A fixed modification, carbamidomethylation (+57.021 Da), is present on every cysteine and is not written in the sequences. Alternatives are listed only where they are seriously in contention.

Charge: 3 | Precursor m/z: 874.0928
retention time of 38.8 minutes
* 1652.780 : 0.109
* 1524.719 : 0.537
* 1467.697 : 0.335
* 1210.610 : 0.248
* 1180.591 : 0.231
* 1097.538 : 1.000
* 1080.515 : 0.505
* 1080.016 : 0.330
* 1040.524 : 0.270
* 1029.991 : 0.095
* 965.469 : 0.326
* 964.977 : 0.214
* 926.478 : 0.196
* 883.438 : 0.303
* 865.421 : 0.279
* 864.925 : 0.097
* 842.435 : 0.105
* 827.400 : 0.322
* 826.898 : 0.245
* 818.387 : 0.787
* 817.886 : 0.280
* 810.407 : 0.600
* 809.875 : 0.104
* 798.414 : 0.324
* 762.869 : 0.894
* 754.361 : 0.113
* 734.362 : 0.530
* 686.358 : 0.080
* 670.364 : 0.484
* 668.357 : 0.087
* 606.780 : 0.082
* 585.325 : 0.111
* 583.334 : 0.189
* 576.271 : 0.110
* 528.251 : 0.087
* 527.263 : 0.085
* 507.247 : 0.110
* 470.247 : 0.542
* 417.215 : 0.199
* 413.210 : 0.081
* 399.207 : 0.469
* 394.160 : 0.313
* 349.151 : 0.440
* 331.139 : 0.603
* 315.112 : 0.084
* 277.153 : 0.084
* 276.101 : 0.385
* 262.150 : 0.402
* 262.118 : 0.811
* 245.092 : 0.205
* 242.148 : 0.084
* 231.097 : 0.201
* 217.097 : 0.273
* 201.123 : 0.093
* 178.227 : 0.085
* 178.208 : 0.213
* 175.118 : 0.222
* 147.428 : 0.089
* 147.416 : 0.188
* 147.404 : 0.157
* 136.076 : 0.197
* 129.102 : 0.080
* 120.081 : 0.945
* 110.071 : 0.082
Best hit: FNSLTEYIQGPCIGNQQSLAHSR
Match probability: 99%
Mods: only the fixed ones
Molecular formula: C112H174N34O37S
Monoisotopic mass: 2619.2500 Da
Bonds covered: 19 of 22
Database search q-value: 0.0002
Precursor neutral mass: 2619.257 Da
Cleavage: one end was not made by the enzyme
Residues the ladder does not order: F1-N2, T5-E6, P11-C12
Peak identities:
* 1097.538 = y10
* 120.081 = imm. F
* 762.869 = y14^2+
* 262.118 = b2
* 818.387 = y15-NH3^2+
* 331.139 = b3-H2O
* 470.247 = y4
* 1524.719 = y14
* 734.362 = y13^2+
* 1080.515 = y10-NH3
* 670.364 = y6
* 399.207 = y3
* 349.151 = b3
* 262.150 = y2
* 1467.697 = y13
* 1080.016 = y19^2+
* 965.469 = y17^2+ isotope
* 798.414 = y7
* 827.400 = y15^2+ isotope
* 394.160 = internal TEY
* 883.438 = y16^2+
* 817.886 = y15-H2O^2+
* 1040.524 = y9
* 1210.610 = y11
* 826.898 = y15^2+
* 175.118 = y1
* 964.977 = y17^2+
* 245.092 = b2-NH3
* 231.097 = internal TE
* 136.076 = imm. Y
* 926.478 = y8
* 583.334 = y5
* 754.361 = y14-NH3^2+
* 507.247 = internal LTEY
* 1652.780 = y15
* 201.123 = internal SL
* 315.112 = internal GPC
* 277.153 = internal YI
* 242.148 = internal IQ
* 110.071 = imm. H
* 413.210 = internal IGNQ

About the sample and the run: Note that the data were acquired on Orbitrap Fusion ETD with HCD fragmentation. Origin: chemical peptide synthesis.